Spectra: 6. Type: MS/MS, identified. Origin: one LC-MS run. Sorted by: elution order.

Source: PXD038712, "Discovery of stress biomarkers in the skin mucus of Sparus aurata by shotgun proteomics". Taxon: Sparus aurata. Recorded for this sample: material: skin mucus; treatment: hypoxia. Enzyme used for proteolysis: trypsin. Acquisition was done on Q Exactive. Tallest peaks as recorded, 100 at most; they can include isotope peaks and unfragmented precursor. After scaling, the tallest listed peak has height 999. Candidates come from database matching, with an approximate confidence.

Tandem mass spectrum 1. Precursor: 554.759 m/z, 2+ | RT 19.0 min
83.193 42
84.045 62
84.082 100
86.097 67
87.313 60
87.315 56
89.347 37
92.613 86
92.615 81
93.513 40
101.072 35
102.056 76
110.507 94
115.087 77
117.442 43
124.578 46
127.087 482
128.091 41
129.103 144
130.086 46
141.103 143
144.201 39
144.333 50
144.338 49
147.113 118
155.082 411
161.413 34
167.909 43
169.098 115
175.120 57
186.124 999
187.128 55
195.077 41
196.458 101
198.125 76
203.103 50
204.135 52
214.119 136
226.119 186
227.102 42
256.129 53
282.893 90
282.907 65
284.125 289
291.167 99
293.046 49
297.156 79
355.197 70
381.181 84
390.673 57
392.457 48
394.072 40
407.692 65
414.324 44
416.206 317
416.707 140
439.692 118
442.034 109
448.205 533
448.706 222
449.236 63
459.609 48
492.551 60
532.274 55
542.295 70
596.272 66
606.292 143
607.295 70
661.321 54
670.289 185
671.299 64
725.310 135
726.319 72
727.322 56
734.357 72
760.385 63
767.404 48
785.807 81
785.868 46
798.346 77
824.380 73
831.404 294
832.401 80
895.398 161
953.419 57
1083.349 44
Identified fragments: 147.11 is y1+ | 381.18 is y3+ | 670.29 is y6+ | 798.35 is y7+ | 895.40 is y8+ | 448.21 is y8++ | 214.12 is b2+ | 129.10 is y1-H2O+ | 130.09 is y1-NH3+ | 606.29 is y6-CH4SO+ | 734.36 is y7-CH4SO+ | 390.67 is y7-H2O++ | 831.40 is y8-CH4SO+ | 416.21 is y8-CH4SO++ | 439.69 is y8-NH3++ | 186.12 is a2+ | 297.16 is internal PQA | 84.05 is imm(Q-NH3) | 84.08 is imm(K-NH3) | 101.07 is imm(Q) | 187.13 is a2+ isotope | 416.71 is y8-CH4SO++ isotope | 448.71 is y8++ isotope | 607.30 is y6-CH4SO+ isotope | 671.30 is y6+ isotope | 832.40 is y8-CH4SO+ isotope
Likeliest peptide: NVPQAAM[Oxidation]SM[Oxidation]K [0.99]
Calculated monoisotopic mass: 1107.5053 Da | Protein match: D-3-phosphoglycerate dehydrogenase (PHGDH, A0A671YUI3) | Residues: 120-129

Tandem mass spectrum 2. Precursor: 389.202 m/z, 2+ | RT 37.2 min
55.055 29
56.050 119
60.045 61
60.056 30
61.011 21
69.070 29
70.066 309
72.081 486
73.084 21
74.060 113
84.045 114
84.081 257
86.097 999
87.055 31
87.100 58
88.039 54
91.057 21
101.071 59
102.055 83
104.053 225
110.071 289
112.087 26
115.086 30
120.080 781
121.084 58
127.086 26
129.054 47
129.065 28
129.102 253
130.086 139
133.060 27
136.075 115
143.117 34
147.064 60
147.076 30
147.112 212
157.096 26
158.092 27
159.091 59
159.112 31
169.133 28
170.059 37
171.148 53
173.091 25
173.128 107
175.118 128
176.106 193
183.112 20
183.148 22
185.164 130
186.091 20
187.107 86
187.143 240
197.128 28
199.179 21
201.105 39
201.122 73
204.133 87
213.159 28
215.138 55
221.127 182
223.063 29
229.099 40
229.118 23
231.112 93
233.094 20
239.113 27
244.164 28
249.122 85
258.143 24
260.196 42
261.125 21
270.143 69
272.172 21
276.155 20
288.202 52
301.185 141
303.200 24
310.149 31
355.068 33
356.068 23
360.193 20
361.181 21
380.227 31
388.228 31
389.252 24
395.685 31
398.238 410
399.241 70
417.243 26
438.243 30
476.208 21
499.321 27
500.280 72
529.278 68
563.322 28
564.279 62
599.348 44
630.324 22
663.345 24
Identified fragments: 147.11 is y1+ | 204.13 is y2+ | 301.19 is y3+ | 398.24 is y4+ | 529.28 is y5+ | 630.32 is y6+ | 249.12 is b2+ | 129.10 is y1-H2O+ | 130.09 is y1-NH3+ | 187.11 is y2-NH3+ | 380.23 is y4-H2O+ | 231.11 is b2-H2O+ | 221.13 is a2+ | 70.07 is imm(P) | 74.06 is imm(T) | 84.08 is imm(K-NH3) | 104.05 is imm(M) | 120.08 is imm(F) | 121.08 is imm(F) isotope | 399.24 is y4+ isotope
Likeliest peptide: FTMPPGK [0.99]
Calculated monoisotopic mass: 776.3891 Da | Protein match: Calpain 9 (CAPN9, A0A671TLG5) | Residues: 454-460

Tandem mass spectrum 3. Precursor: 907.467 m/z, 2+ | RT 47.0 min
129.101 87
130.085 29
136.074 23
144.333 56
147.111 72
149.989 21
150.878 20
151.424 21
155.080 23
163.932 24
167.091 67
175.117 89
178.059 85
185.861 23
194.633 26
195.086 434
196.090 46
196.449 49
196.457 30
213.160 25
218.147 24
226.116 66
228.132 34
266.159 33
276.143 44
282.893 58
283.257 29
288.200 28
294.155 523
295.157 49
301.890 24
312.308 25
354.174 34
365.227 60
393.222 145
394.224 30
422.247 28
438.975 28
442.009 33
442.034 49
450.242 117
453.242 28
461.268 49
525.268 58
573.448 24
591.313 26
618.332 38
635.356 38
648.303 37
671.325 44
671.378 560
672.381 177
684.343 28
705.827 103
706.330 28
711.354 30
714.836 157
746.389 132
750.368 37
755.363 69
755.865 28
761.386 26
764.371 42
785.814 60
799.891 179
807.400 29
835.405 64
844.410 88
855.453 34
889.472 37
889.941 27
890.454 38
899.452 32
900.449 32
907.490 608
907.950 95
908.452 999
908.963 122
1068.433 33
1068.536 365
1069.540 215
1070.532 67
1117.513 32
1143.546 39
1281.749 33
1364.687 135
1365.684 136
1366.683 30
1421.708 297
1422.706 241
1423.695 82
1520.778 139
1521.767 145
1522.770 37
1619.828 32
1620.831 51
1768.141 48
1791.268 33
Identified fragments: 175.12 is y1+ | 671.38 is y7+ | 1068.54 is y12+ | 1364.69 is y15+ | 1421.71 is y16+ | 711.35 is y16++ | 1520.78 is y17+ | 1619.83 is y18+ | 195.09 is b2+ | 294.16 is b3+ | 393.22 is b4+ | 450.24 is b5+ | 618.33 is b7+ | 746.39 is b8+ | 1143.55 is b13+ | 276.14 is b3-H2O+ | 167.09 is a2+ | 266.16 is a3+ | 365.23 is a4+ | 422.25 is a5+ | 155.08 is internal GP | 226.12 is internal QP | 354.17 is internal GPAQ | 196.09 is b2+ isotope | 295.16 is b3+ isotope | 394.22 is b4+ isotope | 672.38 is y7+ isotope | 1069.54 is y12+ isotope | 1365.68 is y15+ isotope | 1366.68 is y15+ 2nd isotope | 1422.71 is y16+ isotope | 1620.83 is y18+ isotope
Likeliest peptide: GHVVGPAQPAGGDPLTGGAR [0.90]
Calculated monoisotopic mass: 1812.9231 Da | Protein match: Phospholipase A2-activating protein (PLAA, A0A671YXC1) | Residues: 456-475

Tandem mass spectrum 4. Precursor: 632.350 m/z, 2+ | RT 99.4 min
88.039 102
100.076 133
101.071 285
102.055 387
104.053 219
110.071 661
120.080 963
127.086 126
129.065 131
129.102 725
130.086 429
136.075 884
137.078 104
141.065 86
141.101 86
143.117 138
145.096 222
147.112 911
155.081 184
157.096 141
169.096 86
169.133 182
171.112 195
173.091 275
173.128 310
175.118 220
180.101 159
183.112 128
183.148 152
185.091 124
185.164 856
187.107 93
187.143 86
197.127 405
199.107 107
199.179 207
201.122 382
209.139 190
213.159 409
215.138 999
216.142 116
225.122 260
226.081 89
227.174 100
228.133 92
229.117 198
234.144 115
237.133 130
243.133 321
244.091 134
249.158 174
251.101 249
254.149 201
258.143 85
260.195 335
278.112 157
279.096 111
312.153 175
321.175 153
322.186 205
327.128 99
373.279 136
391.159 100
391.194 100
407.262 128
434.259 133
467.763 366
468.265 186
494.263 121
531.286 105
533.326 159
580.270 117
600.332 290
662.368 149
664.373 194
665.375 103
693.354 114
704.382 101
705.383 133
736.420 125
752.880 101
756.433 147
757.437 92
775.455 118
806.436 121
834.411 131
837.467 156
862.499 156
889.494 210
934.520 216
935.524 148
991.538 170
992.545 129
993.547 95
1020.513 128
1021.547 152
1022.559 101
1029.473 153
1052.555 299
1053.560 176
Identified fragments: 147.11 is y1+ | 260.20 is y2+ | 407.26 is y3+ | 736.42 is y6+ | 837.47 is y7+ | 934.52 is y8+ | 467.76 is y8++ | 1021.55 is y9+ | 243.13 is b2+ | 129.10 is y1-H2O+ | 130.09 is y1-NH3+ | 225.12 is b2-H2O+ | 312.15 is b3-H2O+ | 102.06 is a1+ | 215.14 is a2+ | 120.08 is imm(F) | 216.14 is a2+ isotope | 468.27 is y8++ isotope | 935.52 is y8+ isotope | 1022.56 is y9+ isotope
Likeliest peptide: ELSPTESIFLK [0.90]
Calculated monoisotopic mass: 1262.6758 Da | Protein match: Uncharacterized protein (myo9b, A0A671YW49) | Residues: 1223-1233

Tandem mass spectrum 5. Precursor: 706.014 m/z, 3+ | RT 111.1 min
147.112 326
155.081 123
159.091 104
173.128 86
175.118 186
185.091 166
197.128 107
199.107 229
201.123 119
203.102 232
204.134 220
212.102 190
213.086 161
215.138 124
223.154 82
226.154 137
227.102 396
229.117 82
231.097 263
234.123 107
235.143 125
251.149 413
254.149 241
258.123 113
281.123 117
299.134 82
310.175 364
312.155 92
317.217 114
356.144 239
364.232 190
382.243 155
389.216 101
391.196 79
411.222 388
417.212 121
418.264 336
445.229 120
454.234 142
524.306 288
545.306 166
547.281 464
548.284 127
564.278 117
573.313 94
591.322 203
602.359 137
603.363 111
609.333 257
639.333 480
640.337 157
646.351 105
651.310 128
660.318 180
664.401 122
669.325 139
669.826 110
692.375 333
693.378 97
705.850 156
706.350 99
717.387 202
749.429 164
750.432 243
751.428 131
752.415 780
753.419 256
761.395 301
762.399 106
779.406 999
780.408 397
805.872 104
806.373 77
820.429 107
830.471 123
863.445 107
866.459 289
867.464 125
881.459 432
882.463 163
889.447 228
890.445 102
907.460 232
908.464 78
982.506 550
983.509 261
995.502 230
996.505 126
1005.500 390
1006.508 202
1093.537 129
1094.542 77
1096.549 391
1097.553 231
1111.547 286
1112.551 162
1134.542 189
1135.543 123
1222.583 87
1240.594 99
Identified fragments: 175.12 is y1+ | 547.28 is y5+ | 646.35 is y6+ | 717.39 is y7+ | 830.47 is y8+ | 258.12 is b2+ | 159.09 is imm(W) | 548.28 is y5+ isotope
Likeliest peptide: AWADTQDLQQELAVPSSTR [0.90]
Calculated monoisotopic mass: 2115.0233 Da | Protein match: Carbamoyl-phosphate synthase [ammonia], mitochondrial (CPS1, A0A671W8B0) | Residues: 865-883

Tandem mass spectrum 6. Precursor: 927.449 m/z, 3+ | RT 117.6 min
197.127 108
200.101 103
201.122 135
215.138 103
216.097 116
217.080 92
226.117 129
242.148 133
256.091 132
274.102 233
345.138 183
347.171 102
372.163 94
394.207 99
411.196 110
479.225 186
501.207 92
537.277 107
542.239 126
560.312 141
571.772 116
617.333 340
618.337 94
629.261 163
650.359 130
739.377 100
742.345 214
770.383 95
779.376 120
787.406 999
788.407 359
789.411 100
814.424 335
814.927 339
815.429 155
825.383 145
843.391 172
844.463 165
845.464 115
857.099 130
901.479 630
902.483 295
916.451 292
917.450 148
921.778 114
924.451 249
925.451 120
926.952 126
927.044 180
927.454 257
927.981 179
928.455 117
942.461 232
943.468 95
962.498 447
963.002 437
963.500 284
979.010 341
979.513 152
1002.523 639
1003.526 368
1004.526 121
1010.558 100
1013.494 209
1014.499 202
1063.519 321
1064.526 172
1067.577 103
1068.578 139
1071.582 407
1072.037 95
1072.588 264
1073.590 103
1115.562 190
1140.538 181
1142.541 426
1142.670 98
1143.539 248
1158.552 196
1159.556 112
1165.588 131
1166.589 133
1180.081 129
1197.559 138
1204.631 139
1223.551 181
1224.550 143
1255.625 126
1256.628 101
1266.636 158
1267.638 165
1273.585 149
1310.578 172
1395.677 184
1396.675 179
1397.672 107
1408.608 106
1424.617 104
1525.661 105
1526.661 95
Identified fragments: 1010.56 is y10+ | 1067.58 is y11+ | 1204.63 is y12+ | 814.42 is y17++ | 962.50 is y21++ | 200.10 is b2+ | 347.17 is b3+ | 921.78 is parent-NH3+++ | 814.93 is y17++ isotope | 815.43 is y17++ 2nd isotope | 963.00 is y21++ isotope | 963.50 is y21++ 2nd isotope
Likeliest peptide: QAFSMYEPGAAPGPTAHGPPALDSLAAR [0.90]
Calculated monoisotopic mass: 2779.3388 Da | Protein match: GIT ArfGAP 1 (GIT1, A0A671X7Q4) | Residues: 548-575